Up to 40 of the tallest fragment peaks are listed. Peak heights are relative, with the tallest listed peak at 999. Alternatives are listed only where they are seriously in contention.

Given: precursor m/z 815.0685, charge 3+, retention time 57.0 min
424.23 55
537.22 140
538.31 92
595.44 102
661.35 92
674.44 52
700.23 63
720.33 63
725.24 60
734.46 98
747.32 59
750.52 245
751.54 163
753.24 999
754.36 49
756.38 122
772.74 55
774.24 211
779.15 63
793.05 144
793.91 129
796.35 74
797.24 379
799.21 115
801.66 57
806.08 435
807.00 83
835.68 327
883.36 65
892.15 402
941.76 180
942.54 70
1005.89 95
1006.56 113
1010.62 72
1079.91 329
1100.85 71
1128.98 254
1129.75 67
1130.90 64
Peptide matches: {"SVVM[Oxidation]EVLGTAVSIGC[Carbamidomethyl]TIDGEHPR": "probable, 90%"}
Modifications: oxidation on M4 and carbamidomethylation on C15
Molecular formula: C102H171N29O36S2
Mass error: -1.9 ppm
Explained intensity: 49%
Cleavages seen: 6 of 22
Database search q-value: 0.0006
Neutral mass: 2442.184 Da
Order not fixed by the main ion series: S1-V2, G8-R23
Assigned peaks: 595.44 -> y5 or b12++ | 661.35 -> b6 | 753.24 -> y21+++ | 756.38 -> y14++ or b7-H2O | 774.24 -> b7 | 835.68 -> y16++ | 892.15 -> y17++ | 941.76 -> y18++ | 1005.89 -> y19++ | 1079.91 -> y20++ | 1128.98 -> y21++

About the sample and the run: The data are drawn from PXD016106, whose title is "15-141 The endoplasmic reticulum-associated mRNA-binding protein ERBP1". Organism: Trypanosoma brucei. The sample: material: bloodstream-form cells, affinity-purified protein complexes; extract: tandem affinity purification eluate. Proteins were cut into peptides with trypsin. Spectra were recorded on LTQ Orbitrap using CID fragmentation. Fragment masses are of low resolution, good to about 0.5 m/z.